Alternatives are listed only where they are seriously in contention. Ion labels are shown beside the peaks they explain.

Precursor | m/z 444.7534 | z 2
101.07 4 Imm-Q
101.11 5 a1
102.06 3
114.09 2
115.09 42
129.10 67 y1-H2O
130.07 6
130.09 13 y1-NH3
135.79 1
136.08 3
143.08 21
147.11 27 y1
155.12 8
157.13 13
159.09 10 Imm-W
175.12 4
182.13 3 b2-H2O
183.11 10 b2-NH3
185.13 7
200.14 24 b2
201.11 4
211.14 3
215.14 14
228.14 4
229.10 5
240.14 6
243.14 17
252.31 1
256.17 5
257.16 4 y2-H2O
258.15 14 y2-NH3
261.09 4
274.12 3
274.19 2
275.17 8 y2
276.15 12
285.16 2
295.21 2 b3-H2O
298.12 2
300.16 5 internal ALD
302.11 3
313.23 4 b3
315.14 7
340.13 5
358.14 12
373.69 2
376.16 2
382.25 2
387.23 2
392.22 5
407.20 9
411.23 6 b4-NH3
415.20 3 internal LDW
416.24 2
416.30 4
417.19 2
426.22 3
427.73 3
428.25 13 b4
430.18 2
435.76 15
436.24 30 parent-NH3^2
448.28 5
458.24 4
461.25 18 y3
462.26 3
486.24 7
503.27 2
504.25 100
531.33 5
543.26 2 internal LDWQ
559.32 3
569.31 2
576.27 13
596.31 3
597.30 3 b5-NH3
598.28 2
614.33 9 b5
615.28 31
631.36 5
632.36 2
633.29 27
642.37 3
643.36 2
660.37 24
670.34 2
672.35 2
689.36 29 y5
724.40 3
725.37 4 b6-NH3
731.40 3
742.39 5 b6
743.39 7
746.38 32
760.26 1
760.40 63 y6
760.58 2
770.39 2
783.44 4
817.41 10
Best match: KALDWQK
ID confidence: confident, 99%
Mods: none
Elemental formula: C41H65N11O11
Backbone bonds with an ion: 6 of 6
Source protein: Phosphomethylpyrimidine synthase (DEACI_0774, A0A8S0WLQ3)
Residues the ladder does not order: none
Probable second peptide in the scan: AAIEPMEK, charge 2, m/z 444.73; its peaks: 143.08 [b2], 256.17 [b3], 276.15 [y2], 407.20 [y3], 504.25 [y4], 633.29 [y5], 746.38 [y6], 817.41 [y7]

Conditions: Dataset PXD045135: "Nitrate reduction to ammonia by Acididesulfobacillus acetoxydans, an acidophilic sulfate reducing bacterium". Sample: Acididesulfobacillus acetoxydans. Protease: trypsin. The mass spectrometer used was Orbitrap Exploris 480, with HCD as the fragmentation method.